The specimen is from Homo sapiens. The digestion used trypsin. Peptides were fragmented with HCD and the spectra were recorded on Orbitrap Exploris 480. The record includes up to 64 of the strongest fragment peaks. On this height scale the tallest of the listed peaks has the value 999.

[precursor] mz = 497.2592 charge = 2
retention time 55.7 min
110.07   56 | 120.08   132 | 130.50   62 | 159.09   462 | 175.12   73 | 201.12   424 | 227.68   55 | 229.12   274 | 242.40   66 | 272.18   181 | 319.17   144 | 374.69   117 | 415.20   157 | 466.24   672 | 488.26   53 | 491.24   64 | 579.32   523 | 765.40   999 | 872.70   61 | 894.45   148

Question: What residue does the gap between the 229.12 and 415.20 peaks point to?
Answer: The step is 186.08; tryptophan (W) has residue mass 186.08 and matches it.

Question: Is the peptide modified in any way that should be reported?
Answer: The answer is no.

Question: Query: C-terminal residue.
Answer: Arginine, i.e. R.

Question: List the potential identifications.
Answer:
#1 VEWIFSGR [99%]

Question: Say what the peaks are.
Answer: 175.12 y1, 319.17 y3, 466.24 y4, 579.32 y5, 765.40 y6, 894.45 y7, 229.12 b2, 415.20 b3, 374.69 y6-NH3^2, 201.12 a2, 120.08 immonium F, 159.09 immonium W

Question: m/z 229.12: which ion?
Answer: Peak at m/z 229.12, assigned b2: the first 2 residues (VE), charge 1+.

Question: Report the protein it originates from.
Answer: Junctional adhesion molecule-like (JAML, Q86YT9), residues 168 to 175.

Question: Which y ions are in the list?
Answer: y1, y3, y4, y5, y6 and y7.